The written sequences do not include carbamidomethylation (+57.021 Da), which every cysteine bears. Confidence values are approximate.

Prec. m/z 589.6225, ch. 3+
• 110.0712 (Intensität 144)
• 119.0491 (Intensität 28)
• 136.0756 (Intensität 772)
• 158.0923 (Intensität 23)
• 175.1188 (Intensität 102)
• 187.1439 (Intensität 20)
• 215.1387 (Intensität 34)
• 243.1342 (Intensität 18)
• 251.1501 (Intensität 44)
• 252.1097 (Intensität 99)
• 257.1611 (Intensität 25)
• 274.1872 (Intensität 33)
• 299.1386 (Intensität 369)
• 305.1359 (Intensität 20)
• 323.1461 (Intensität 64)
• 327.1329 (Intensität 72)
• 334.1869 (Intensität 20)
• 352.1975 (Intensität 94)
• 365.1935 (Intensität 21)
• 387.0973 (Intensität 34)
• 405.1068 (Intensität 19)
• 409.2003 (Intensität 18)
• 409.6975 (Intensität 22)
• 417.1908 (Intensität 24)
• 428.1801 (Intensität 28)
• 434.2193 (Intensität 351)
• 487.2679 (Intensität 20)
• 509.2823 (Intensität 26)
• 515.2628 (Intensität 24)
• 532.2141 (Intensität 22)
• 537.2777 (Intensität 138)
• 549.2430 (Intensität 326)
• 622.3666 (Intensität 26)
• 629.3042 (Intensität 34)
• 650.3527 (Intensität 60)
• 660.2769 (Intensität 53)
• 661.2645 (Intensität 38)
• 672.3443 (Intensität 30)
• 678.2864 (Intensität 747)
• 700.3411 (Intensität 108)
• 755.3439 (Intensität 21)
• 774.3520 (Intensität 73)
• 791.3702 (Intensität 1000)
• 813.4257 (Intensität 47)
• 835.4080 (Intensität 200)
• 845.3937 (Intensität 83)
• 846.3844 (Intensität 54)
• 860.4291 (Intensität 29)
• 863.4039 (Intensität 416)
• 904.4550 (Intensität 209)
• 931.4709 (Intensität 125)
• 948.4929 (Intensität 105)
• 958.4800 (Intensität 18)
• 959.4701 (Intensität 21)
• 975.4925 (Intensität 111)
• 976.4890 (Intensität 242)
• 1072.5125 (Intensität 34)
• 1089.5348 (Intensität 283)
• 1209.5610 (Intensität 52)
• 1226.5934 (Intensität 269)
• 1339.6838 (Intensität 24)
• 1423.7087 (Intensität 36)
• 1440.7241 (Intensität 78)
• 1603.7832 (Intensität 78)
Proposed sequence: YYTLHNAIIEDCVR (prob. 99%)
Modifications: only the fixed ones
Elemental formula: C78H119N21O24S
Precursor error: -0.0 ppm
Backbone bonds with an ion: 13 of 13
Measured neutral mass: 1765.846 Da
Residues the ladder does not order: none
Peak assignments:
* 110.0712 = immonium H
* 136.0756 = immonium Y
* 158.0923 = y1-NH3+
* 175.1188 = y1+
* 187.1439 = internal TL-CO
* 215.1387 = internal TL
* 243.1342 = internal IE
* 251.1501 = internal LH
* 252.1097 = internal HN
* 257.1611 = y2-NH3+
* 274.1872 = y2+
* 299.1386 = a2+
* 323.1461 = internal HNA
* 327.1329 = b2+
* 334.1869 = internal TLH-H2O
* 352.1975 = internal TLH
* 365.1935 = internal LHN
* 387.0973 = internal EDC-H2O
* 405.1068 = internal EDC
* 417.1908 = y3-NH3+
* 428.1801 = b3+
* 434.2193 = y3+
* 515.2628 = internal YTLH
* 532.2141 = y4-NH3+
* 549.2430 = y4+
* 660.2769 = y5-H2O+
* 661.2645 = y5-NH3+
* 678.2864 = y5+
* 774.3520 = b6-H2O+
* 791.3702 = y6+
* 835.4080 = a7+
* 845.3937 = b7-H2O+
* 846.3844 = b7-NH3+
* 863.4039 = b7+
* 904.4550 = y7+
* 948.4929 = a8+
* 958.4800 = b8-H2O+
* 959.4701 = b8-NH3+
* 975.4925 = y8+
* 976.4890 = b8+
* 1072.5125 = y9-NH3+
* 1089.5348 = y9+
* 1209.5610 = y10-NH3+
* 1226.5934 = y10+
* 1339.6838 = y11+
* 1423.7087 = y12-NH3+
* 1440.7241 = y12+
* 1603.7832 = y13+

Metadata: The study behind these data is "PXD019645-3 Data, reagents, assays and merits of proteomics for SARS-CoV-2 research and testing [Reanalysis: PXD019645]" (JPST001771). The sample: material: cells. The sample was digested using trypsin. MS/MS acquired on Orbitrap Fusion Lumos.